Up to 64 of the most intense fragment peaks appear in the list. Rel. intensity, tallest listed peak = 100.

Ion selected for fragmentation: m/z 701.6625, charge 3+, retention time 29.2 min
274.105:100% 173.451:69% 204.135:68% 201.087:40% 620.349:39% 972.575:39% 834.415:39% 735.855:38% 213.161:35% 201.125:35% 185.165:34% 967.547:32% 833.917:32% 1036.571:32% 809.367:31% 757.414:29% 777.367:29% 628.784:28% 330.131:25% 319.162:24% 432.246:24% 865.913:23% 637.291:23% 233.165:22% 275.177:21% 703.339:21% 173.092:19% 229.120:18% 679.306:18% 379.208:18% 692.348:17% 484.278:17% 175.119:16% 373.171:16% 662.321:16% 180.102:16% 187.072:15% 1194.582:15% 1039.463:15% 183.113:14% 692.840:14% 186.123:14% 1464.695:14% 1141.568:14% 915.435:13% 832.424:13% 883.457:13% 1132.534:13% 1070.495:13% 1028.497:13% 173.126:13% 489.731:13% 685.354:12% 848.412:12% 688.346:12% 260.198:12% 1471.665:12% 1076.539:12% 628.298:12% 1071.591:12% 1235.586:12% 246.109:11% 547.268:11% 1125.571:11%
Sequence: SGEVLM(ox)FENTRFEDLDGK (prob. 99%)
Modifications: oxidation on M6
Formula: C90H139N23O33S
Theoretical neutral mass: 2101.9626 Da
Precursor mass error: +1.4 ppm
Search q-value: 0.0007
Protein match: Phosphoglycerate kinase (pgk, Q8RFN7)
Location: 108-125
Protein's organism: Fusobacterium nucleatum
Neutral mass: 2101.966 Da
Peaks accounted for: {"186.12": "y_2-H2O", "204.14": "y_2", "246.11": "a_3", "274.11": "b_3", "319.16": "y_3", "373.17": "b_4", "432.25": "y_4", "547.27": "y_5", "662.32": "y_11 2+", "735.86": "y_12 2+", "777.37": "y_13-CH4SO 2+", "809.37": "y_13 2+", "865.91": "y_14 2+", "915.44": "y_15 2+", "1194.58": "y_10"}

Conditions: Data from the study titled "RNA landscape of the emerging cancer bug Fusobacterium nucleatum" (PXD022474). Derived from Fusobacterium nucleatum subsp. nucleatum ATCC 23726. Proteins alkylated, acetone precipitated and trypsin digested; peptides desalted and analysed by nano LC-MS/MS on an Orbitrap Fusion with PicoView ion source. Experimental condition: strain: ATCC 23726. Peptides were produced with trypsin as the protease. Peptides were fragmented with HCD and the spectra were recorded on Orbitrap Fusion.